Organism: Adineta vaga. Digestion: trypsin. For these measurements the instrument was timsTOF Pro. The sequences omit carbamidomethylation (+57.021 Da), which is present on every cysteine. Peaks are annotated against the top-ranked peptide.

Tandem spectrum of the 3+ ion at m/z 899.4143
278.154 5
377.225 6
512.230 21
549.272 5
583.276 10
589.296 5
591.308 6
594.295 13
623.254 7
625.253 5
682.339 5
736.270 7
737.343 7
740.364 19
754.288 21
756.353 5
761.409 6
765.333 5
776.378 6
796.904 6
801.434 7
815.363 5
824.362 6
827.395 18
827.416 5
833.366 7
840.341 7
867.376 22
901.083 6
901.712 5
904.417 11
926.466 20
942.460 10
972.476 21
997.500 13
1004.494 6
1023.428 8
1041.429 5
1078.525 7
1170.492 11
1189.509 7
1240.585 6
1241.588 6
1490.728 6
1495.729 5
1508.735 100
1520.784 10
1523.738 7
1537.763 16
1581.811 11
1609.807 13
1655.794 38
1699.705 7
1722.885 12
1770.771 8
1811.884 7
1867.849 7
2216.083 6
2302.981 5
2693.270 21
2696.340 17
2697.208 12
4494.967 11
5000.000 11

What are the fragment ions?
y2 (278.154) | y3 (377.225) | int PGIDEA (583.276) | b5 (623.254) | b6-H2O (736.270) | y6 (740.364) | b6 (754.288) | y7 (827.395) | b7 (867.376) | y8 (926.466) | y9 (997.500) | b9-H2O (1023.428) | b9 (1041.429) | b10-H2O (1170.492) | y11 (1241.588) | y14-H2O (1490.728) | y14 (1508.735) | y15 (1655.794) | b16 (1770.771) | b21-NH3 (2302.981)

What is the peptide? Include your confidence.
SMFQEMLSSFPGIDEAVSFSEVMK
Probability: 99%
Other candidates: -

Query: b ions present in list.
b5, b6, b7, b9 and b16.

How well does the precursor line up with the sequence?
From the calculated m/z, 899.4146, an error of -0.3 ppm follows.